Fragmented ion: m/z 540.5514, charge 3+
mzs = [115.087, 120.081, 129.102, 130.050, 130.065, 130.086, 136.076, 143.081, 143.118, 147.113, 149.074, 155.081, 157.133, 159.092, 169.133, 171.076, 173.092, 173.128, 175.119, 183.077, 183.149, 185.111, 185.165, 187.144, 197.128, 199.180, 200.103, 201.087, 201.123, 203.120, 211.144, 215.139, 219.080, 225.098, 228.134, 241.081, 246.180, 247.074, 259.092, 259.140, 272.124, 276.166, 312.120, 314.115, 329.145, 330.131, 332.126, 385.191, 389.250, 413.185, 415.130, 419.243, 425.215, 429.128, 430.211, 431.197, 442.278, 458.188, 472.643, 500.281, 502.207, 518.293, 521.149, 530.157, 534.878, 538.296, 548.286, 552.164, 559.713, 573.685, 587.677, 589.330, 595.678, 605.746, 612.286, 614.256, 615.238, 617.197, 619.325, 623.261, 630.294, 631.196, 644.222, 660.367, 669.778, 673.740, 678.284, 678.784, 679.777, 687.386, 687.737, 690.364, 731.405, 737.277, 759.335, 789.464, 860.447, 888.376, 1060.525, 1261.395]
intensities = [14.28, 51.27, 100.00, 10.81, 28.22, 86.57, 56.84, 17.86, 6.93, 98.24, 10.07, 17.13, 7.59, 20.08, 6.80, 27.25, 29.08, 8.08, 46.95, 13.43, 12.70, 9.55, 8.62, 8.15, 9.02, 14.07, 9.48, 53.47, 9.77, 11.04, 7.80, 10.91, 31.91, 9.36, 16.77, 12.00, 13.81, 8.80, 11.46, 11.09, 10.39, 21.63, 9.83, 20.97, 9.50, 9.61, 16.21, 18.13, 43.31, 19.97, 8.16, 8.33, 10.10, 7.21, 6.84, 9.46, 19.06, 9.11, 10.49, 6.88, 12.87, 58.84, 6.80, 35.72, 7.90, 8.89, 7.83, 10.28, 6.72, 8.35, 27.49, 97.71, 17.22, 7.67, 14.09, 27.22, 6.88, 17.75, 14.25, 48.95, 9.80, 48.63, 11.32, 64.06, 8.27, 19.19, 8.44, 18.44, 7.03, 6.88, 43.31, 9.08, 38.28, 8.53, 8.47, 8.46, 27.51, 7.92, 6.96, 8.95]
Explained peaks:
147.113: y1 +K
246.180: y2 +V
623.261: y11++
502.207: y13+++ +MQ
247.074: b2 +DM
1261.395: b11
129.102: y1-H2O
130.086: y1-NH3
614.256: y11-H2O++
678.284: y12-H2O++
678.784: y12-NH3++
219.080: a2
534.878: parent-NH3+++
Assignment: DMQPSMESDMALVK, carrying a calcium ion in place of two protons (+37.947 Da) at an undetermined site [toss-up]

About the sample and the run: The study's record names Homo sapiens and Mus musculus. The peptides come from proteins digested with trypsin. The peptides were measured on Q Exactive.